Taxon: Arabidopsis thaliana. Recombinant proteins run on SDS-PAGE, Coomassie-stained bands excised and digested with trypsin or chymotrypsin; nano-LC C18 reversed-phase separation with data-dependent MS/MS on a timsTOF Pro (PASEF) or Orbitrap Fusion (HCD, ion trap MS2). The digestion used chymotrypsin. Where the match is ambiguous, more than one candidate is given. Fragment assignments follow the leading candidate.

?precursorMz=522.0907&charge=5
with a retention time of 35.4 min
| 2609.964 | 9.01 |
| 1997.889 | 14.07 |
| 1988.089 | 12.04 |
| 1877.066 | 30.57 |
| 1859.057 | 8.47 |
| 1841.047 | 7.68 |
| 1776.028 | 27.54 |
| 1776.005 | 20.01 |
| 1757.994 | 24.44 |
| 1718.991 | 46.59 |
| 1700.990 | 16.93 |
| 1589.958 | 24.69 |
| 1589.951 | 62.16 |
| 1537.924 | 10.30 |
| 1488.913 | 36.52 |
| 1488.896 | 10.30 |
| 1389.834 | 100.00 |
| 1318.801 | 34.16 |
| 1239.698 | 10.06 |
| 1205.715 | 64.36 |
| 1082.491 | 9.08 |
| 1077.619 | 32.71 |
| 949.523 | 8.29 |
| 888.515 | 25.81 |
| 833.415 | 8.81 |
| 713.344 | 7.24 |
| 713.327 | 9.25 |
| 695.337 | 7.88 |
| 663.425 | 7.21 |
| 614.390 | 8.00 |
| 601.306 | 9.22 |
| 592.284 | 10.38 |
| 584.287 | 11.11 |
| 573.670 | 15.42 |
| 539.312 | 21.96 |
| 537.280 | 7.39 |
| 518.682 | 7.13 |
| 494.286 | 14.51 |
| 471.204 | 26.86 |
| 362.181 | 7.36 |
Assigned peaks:
y(3) +RRY	494.286
y(7)	949.523
y(8) +K	1077.619
y(8) 2+	539.312
y(9) +K	1205.715
y(10) +I	1318.801
y(11) +A	1389.834
y(12) +V	1488.896
y(13) +T	1589.951
y(14) +E	1718.991
y(14) 3+	573.670
y(15) +G	1776.005
y(15) 2+	888.515
y(16) +T	1877.066
y(4)-NH3	592.284
y(14)-H2O	1700.990
y(15)-H2O	1757.994
y(16)-H2O	1859.057
y(17)-H2O	1988.089
b(4)-NH3	471.204
b(5)-NH3	584.287
b(6)-NH3	713.327
prec-NH3 5+	518.682
Suggested sequence: QAKC[Carbamidomethyl]LETGETVAIKKVLQDRRY - 99%
Theoretical neutral mass: 2605.4010 Da | Share of listed intensity explained: 74% | Backbone bonds with an ion: 11 of 21 | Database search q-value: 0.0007